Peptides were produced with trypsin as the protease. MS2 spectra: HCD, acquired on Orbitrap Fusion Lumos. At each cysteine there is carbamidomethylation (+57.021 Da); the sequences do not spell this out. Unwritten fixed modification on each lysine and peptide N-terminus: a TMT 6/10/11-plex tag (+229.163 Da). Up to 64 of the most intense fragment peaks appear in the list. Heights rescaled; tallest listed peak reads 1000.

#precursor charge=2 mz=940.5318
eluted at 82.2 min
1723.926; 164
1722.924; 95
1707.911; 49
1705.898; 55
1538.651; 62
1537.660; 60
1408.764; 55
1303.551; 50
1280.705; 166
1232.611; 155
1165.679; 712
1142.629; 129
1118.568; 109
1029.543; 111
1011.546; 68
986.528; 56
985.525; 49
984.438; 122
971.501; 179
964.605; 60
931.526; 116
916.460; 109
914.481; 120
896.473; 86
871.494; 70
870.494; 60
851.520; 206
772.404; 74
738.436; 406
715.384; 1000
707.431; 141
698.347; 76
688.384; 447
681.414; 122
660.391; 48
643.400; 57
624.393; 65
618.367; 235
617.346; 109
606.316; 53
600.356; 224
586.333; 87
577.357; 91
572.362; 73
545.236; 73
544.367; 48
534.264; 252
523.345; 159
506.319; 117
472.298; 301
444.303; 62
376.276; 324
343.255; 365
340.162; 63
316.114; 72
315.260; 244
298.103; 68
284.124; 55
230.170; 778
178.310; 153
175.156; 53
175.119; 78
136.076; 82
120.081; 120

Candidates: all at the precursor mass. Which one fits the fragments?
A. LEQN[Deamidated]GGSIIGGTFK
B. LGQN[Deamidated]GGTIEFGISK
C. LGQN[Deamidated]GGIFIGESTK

The answer is A, LEQN[Deamidated]GGSIIGGTFK.

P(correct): 99%
Assignments:
120.081: Imm-F
230.170: whole tag
315.260: a1
343.255: b1
376.276: y1
444.303: a2
472.298: b2
506.319: y2-NH3
523.345: y2
572.362: a3
600.356: b3
624.393: y3
681.414: y4
715.384: b4
738.436: y5
772.404: b5
851.520: y6
916.460: b7
931.526: p-H2O²⁺
964.605: y7
1029.543: b8
1142.629: b9
1165.679: y10
1280.705: y11
1408.764: y12